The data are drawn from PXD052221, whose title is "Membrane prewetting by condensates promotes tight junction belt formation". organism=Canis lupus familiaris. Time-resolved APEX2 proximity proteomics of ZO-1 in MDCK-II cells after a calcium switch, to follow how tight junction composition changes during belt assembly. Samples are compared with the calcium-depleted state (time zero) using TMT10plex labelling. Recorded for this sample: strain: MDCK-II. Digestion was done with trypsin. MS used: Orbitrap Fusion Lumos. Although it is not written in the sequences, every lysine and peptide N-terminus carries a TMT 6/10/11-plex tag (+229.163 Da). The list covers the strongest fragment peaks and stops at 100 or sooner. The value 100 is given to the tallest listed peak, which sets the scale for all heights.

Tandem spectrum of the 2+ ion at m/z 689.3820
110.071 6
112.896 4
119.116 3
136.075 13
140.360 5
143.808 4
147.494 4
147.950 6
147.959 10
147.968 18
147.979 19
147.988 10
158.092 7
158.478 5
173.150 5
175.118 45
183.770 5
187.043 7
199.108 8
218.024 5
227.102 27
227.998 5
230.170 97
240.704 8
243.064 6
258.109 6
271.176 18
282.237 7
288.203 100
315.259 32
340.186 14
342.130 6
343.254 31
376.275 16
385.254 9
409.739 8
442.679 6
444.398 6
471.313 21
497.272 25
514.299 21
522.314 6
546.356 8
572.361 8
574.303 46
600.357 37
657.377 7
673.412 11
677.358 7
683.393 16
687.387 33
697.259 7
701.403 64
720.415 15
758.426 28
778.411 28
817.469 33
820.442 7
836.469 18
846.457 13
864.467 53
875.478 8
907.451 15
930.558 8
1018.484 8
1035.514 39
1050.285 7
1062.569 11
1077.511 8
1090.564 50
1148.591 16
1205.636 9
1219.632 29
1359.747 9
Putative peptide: IQETYPELR
Confidence: 99%
Alternatives: none found
Modified residues: only the fixed ones
Monoisotopic mass: 1376.7503 Da
Mass error: -0.6 ppm
Matched intensity: 64%
Backbone bonds with an ion: 7 of 8
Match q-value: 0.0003
From protein: Sidoreflexin (SFXN1, A0A8C0M3P6)
Location: 306-314
Taxon: Canis lupus
Neutral mass: 1376.749 Da
Assigned peaks:
| m/z | ion |
|---|---|
| 175.118 | y1 |
| 288.203 | y2 |
| 514.299 | y4 |
| 677.358 | y5 |
| 778.411 | y6 |
| 907.451 | y7 |
| 1035.514 | y8 |
| 343.254 | b1 |
| 471.313 | b2 |
| 600.357 | b3 |
| 701.403 | b4 |
| 864.467 | b5 |
| 1090.564 | b7 |
| 158.092 | y1-NH3 |
| 271.176 | y2-NH3 |
| 497.272 | y4-NH3 |
| 1018.484 | y8-NH3 |
| 683.393 | b4-H2O |
| 846.457 | b5-H2O |
| 315.259 | a1 |
| 572.361 | a3 |
| 673.412 | a4 |
| 836.469 | a5 |
| 1062.569 | a7 |
| 199.108 | internal-PE-CO |
| 227.102 | internal-PE |
| 258.109 | internal-QE |
| 340.186 | internal-PEL |
| 136.075 | immonium Y |
| 230.170 | intact tag |